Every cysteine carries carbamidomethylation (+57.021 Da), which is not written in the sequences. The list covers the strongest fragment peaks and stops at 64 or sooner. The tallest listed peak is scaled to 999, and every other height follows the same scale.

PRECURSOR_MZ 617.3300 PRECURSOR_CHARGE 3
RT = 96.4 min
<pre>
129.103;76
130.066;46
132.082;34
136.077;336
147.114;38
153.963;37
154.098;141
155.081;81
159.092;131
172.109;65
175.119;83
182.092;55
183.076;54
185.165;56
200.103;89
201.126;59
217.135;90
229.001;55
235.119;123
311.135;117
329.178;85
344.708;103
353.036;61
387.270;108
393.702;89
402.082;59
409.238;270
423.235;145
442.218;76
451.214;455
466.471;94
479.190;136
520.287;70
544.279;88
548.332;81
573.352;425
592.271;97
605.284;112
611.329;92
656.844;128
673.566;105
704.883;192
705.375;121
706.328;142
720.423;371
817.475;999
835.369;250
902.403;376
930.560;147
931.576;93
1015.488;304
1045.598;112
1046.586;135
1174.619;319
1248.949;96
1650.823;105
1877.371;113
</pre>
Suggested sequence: QAGALPHEDLPFWLVR at M+1
Posterior probability: 0.90
Mods: none
Molecular formula: C87H129N23O22
Calculated mass: 1847.9683 Da
Matched intensity: 65%
Bonds covered: 10 of 15
Neutral mass: 1848.968 Da (M+1 peak)
Order taken from the database: Q1-A2, G3-L5, P6-H7, L14-V15
Interpreted peaks: y_6 817.475 | b_9-H2O²⁺ 451.214 | y_4 573.352 | b_9-NH3 902.403 | y_5 720.423 | y_9 1174.619 | b_10-NH3 1015.488 | y_6²⁺ 409.238 | y_11²⁺ 704.883 | y_7 930.560 | b_5-H2O 423.235 | int. PHED 479.190 | imm W 159.092 | int. PH 235.119 | b_4-NH3 311.135 | y_8 1045.598 | y_3 387.270 | int. PHEDL 592.271 | prec-NH3³⁺ 611.329 | b_2 200.103 | b_8-H2O²⁺ 393.702 | b_7-H2O²⁺ 329.178 | y_1 175.119 | b_6-H2O 520.287 | a_2 172.109 | b_2-H2O 182.092 | b_2-NH3 183.076

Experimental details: Material from Homo sapiens was analysed. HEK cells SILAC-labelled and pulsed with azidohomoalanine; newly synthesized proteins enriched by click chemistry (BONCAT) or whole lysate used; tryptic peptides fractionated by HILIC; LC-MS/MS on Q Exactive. Conditions of this sample: material: cultured cells; fraction: HILIC fraction 08. Protease for the digest: trypsin. Fragmented by HCD.